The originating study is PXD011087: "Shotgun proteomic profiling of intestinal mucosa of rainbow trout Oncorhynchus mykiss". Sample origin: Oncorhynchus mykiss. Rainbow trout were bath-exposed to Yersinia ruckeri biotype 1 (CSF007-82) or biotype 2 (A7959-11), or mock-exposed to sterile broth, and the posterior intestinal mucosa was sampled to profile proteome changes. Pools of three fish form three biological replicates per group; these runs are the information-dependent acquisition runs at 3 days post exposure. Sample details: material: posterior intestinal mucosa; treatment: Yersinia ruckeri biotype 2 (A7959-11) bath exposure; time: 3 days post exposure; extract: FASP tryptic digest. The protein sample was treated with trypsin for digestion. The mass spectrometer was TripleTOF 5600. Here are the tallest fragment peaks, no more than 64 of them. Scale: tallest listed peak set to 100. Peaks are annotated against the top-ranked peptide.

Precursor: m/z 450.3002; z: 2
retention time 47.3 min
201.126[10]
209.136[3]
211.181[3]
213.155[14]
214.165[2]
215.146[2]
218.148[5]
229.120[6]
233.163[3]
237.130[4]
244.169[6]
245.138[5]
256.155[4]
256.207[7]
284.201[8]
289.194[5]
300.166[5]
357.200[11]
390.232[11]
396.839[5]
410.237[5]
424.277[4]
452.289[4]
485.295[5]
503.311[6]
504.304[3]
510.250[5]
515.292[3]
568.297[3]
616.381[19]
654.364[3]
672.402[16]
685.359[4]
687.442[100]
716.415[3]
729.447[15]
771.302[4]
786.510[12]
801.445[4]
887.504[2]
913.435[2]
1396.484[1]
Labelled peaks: 218.148 y2, 390.232 y4, 503.311 y5, 687.442 y7, 786.510 y8, 284.201 b3, 201.126 y2-NH3, 256.207 a3
Possible identities:
1. LVALITAAK | 99%
PTMs: none
Error: +0.8 ppm
Explained intensity: 47%
Cleavages seen: 6 of 8
Order not shown by the fragments: T6-A7, A8-K9